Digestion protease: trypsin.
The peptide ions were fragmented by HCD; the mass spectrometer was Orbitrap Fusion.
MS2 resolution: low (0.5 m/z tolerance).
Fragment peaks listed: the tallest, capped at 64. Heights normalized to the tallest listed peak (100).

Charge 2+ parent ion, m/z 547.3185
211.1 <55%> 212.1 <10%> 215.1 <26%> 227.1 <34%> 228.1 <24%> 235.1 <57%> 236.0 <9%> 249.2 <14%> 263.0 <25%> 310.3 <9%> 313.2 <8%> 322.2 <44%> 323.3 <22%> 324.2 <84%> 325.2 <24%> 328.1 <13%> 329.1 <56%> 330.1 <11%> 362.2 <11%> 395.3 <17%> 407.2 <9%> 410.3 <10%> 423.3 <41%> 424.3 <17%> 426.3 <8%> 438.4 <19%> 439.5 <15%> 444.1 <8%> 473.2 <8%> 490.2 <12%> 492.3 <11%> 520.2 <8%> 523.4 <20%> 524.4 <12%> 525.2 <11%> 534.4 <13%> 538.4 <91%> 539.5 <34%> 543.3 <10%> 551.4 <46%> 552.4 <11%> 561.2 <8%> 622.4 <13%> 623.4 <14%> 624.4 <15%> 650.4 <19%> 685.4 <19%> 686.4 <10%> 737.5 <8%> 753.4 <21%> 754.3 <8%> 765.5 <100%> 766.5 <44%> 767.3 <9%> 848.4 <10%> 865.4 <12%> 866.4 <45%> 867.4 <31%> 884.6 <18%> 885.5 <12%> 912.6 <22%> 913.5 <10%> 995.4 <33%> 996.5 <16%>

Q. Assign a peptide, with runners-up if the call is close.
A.
#1 KVPLIVDFY (prob. 0.99)

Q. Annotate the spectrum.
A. 329.1 (y2); 444.1 (y3); 543.3 (y4); 866.4 (y7); 325.2 (b3); 438.4 (b4); 551.4 (b5); 650.4 (b6); 765.5 (b7); 912.6 (b8); 848.4 (y7-H2O); 211.1 (b2-NH3); 534.4 (b5-NH3); 410.3 (a4); 523.4 (a5); 622.4 (a6); 737.5 (a7); 884.6 (a8); 538.4 (precursor-H2O++); 552.4 (b5 isotope); 766.5 (b7 isotope); 867.4 (y7 isotope); 913.5 (b8 isotope)

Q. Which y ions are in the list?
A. y2, y3, y4 and y7.